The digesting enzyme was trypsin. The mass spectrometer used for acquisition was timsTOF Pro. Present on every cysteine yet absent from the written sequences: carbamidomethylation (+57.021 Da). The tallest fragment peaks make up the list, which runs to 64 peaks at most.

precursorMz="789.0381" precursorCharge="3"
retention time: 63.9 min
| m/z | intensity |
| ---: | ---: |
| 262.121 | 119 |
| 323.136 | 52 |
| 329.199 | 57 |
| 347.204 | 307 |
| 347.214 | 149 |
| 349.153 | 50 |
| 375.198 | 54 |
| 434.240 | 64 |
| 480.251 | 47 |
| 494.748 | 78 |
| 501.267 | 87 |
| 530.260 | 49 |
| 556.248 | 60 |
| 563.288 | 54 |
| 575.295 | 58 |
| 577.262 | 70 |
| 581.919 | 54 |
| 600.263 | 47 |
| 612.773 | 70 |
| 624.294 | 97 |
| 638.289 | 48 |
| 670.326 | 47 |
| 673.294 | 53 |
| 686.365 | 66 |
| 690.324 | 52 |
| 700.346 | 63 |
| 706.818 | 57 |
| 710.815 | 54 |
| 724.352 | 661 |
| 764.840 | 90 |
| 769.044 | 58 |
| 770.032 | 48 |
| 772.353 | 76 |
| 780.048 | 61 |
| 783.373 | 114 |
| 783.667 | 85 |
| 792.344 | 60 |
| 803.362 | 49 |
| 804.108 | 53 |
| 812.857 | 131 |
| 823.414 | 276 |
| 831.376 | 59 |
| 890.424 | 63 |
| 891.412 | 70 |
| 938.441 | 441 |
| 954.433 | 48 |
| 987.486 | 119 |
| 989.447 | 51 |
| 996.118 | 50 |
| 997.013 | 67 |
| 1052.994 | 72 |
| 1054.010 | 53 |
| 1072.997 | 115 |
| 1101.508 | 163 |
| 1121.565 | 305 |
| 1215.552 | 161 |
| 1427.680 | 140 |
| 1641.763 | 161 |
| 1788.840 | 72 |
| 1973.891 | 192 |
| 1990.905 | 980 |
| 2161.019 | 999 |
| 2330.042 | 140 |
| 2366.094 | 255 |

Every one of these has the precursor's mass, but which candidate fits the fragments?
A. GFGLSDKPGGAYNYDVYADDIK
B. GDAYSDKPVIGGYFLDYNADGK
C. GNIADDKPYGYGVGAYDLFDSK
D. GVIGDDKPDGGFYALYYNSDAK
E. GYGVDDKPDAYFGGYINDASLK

Choice A, GFGLSDKPGGAYNYDVYADDIK.

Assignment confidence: 99%
Marked peaks:
y6	724.352
y7	823.414
y8	938.441
y9	1101.508
y10	1215.552
y16	1788.840
y20	2161.019
y21^3+	770.032
b3	262.121
b4	375.198
b6	577.262
b11	987.486
b14	1427.680
b16	1641.763
b19	1990.905
b13-17^2+	624.294
b16-17^2+	812.857
b19-17	1973.891
parent-17^3+	783.373
int(AYN)	349.153